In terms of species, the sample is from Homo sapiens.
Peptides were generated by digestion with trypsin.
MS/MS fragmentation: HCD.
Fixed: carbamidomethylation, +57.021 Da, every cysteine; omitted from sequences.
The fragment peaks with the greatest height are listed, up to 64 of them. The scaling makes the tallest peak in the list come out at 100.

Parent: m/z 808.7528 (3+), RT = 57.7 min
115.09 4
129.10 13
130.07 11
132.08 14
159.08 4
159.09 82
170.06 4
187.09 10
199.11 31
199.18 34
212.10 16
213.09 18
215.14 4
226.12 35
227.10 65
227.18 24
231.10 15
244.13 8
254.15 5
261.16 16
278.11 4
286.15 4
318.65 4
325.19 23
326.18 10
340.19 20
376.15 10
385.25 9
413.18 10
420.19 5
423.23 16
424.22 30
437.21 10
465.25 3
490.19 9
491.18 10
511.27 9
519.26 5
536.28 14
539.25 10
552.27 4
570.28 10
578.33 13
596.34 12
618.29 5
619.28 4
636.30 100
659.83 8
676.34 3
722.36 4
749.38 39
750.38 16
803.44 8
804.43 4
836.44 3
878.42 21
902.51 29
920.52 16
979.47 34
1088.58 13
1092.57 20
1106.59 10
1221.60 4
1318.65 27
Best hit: ILGTPNPQVWPELTELPDYNK
Confidence in the match: 0.99
Modified residues: none; Formula: C112H170N26O34; Calculated mass: 2423.2373 Da; Explained intensity: 88%; Bonds covered: 14 of 20; Protein's organism: Homo sapiens; Neutral mass: 2423.237 Da; Residues the ladder does not order: G3-T4, P5-N6, P7-V9, N20-K21
Annotation: 636.30 [y5]; 159.09 [imm(W)]; 227.10 [internal PE]; 749.38 [y6]; 226.12 [internal PQ]; 979.47 [y8]; 199.18 [a2]; 199.11 [internal TP]; 424.22 [y3]; 902.51 [b9-H2O]; 1318.65 [y11]; 227.18 [b2]; 325.19 [internal PQV]; 878.42 [y7]; 340.19 [internal PEL]; 1092.57 [y9]; 213.09 [internal PD]; 261.16 [y2]; 920.52 [b9]; 212.10 [internal PN]; 231.10 [internal TE]; 536.28 [internal PNPQV]; 578.33 [b6-H2O]; 129.10 [y1-H2O]; 1088.58 [b10-H2O]; 596.34 [b6]; 376.15 [internal PDY]; 413.18 [internal WPE]; 539.25 [y4]; 570.28 [internal PELTE]; 1106.59 [b10]; 437.21 [internal PNPQ]; 490.19 [internal PDYN]; 385.25 [b4]; 511.27 [internal PQVW]; 659.83 [y11(2+)]; 803.44 [b8-H2O]; 244.13 [y2-NH3]; 618.29 [y5-H2O]; 1221.60 [y10]; 722.36 [internal PNPQVW]; 159.08 [internal GT]; 804.43 [b8-NH3]; 278.11 [internal YN]; 286.15 [internal VW]; 318.65 [y5(2+)]; 215.14 [internal LT]